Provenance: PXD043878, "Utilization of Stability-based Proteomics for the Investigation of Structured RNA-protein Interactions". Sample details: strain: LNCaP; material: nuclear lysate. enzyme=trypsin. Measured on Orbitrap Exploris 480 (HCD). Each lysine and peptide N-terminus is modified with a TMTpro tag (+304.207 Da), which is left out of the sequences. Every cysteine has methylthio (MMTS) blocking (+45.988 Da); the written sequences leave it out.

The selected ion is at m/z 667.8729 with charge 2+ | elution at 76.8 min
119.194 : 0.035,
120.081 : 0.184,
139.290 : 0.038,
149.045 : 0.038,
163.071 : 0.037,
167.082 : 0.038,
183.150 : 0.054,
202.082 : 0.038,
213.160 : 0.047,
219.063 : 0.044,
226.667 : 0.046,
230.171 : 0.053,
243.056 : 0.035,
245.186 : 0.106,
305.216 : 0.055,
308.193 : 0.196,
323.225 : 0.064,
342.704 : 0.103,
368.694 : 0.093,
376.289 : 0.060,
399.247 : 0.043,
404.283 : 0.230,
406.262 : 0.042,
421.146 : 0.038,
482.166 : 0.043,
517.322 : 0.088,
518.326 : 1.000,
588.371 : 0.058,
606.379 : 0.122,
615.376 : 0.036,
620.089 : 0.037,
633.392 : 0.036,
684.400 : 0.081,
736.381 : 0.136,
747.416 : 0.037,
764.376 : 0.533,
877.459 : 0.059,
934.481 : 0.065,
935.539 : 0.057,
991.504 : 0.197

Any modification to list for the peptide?
No, there is none to report.

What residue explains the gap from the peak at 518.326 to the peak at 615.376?
Delta = 97.050; match: proline (P) (residue mass 97.053).

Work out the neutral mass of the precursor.
Taking the proton mass 1.00728 off the m/z and then multiplying by 2 gives 1333.731 Da.

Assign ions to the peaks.
245.186	y2 +IL
404.283	b1 +V
518.326	b2 +N
615.376	b3 +P
764.376	b4 +C
877.459	b5 +I
934.481	b6 +G
991.504	b7 +G
376.289	a1
736.381	a4
213.160	int. VI
305.216	whole tag

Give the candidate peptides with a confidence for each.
{"VNPCIGGVIL": 0.99}